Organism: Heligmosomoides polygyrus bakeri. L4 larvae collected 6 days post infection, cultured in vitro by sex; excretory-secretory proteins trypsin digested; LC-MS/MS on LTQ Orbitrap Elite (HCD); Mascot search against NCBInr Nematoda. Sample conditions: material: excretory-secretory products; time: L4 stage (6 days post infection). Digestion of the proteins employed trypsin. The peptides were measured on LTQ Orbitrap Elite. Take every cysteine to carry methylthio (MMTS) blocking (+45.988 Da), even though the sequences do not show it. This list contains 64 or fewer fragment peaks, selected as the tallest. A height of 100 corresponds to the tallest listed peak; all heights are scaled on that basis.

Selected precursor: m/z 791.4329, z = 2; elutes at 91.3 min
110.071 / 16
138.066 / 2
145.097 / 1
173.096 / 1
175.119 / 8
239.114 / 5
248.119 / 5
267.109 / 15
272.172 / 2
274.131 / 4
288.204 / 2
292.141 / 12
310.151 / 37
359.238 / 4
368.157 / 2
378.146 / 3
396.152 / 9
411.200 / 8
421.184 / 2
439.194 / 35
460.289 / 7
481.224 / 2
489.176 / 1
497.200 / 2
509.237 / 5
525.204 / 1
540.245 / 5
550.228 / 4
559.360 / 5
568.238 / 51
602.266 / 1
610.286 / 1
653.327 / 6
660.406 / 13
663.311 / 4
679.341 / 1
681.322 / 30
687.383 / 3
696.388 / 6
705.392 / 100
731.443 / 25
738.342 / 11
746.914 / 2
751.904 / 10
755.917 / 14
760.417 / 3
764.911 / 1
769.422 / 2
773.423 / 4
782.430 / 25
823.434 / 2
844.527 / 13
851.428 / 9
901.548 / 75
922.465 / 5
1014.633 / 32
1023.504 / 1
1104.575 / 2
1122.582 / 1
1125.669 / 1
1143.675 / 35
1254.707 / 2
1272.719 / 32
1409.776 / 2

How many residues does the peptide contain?
Residue count: 15.

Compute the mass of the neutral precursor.
It comes to 1580.851 Da, via (m/z − 1.00728) × 2.

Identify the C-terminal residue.
Arginine, R.

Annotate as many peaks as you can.
110.071,imm. H
145.097,a2
175.119,y1
239.114,int. TH
267.109,int. HE
288.204,y2
292.141,b3-H2O
310.151,b3
359.238,y3
368.157,int. THE
396.152,int. HEE
411.200,a4
421.184,b4-H2O
439.194,b4
460.289,y4
497.200,int. THEE
509.237,int. HEEI
540.245,a5
550.228,b5-H2O
559.360,y5
568.238,b5
653.327,a6
660.406,y6
663.311,b6-H2O
681.322,b6
696.388,y13-H2O++
705.392,y13++
731.443,y7
738.342,b7
746.914,y14-H2O++
755.917,y14++
782.430,precursor-H2O++
823.434,a8
844.527,y8
851.428,b8
901.548,y9
922.465,b9
1014.633,y10
1023.504,b10
1104.575,b11-H2O
1122.582,b11
1125.669,y11-H2O
1143.675,y11
1254.707,y12-H2O
1272.719,y12
1409.776,y13

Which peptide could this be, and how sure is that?
1. ATHEEIGLATVTALR (99%)